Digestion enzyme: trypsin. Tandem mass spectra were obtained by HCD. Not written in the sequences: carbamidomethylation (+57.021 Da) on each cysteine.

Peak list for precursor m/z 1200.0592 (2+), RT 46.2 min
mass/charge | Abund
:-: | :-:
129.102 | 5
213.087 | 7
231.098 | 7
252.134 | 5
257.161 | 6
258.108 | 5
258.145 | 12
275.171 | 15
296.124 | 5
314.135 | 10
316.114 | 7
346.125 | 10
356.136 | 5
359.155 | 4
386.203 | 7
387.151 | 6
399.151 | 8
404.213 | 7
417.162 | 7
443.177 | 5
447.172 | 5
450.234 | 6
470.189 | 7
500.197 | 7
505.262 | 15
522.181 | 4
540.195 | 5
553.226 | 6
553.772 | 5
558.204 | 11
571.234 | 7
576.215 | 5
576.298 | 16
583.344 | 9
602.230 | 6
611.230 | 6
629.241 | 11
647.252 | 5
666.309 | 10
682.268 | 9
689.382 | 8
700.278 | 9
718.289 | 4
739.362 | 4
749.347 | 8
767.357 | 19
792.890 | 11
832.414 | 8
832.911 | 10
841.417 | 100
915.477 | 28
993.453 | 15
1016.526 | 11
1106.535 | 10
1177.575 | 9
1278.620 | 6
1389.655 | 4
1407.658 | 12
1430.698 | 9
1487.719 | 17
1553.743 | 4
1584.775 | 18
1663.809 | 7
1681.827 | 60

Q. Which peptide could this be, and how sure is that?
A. ETTEDAAPPGPTSETPELATEQK
Probability: 0.99

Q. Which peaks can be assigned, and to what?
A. y_1-18 = 129.102, b_2-18 = 213.087, b_2 = 231.098, int PPG = 252.134, y_2-18 = 257.161, int EQ = 258.108, y_2-17 = 258.145, y_2 = 275.171, b_3-18 = 314.135, int EDA = 316.114, int TED = 346.125, int TEQ = 359.155, y_3-18 = 386.203, int EDAA = 387.151, y_3 = 404.213, int TEDA = 417.162, b_4-18 = 443.177, int TTED = 447.172, int PPGPT = 450.234, y_4 = 505.262, b_5-18 = 558.204, b_5 = 576.215, y_5 = 576.298, b_6-18 = 629.241, b_6 = 647.252, y_6 = 689.382, b_7-18 = 700.278, b_7 = 718.289, y_15(2+) = 792.890, y_16-18(2+) = 832.414, y_16-17(2+) = 832.911, y_16(2+) = 841.417, y_8 = 915.477, y_9 = 1016.526, y_13 = 1430.698, y_14 = 1487.719, y_15 = 1584.775, y_16-18 = 1663.809, y_16 = 1681.827

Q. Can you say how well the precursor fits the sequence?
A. Since the calculated m/z is 1200.0585, the error works out to +0.6 ppm.

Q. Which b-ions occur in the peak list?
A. b2, b5, b6 and b7.

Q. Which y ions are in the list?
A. y2, y3, y4, y5, y6, y8, y9, y13, y14, y15 and y16.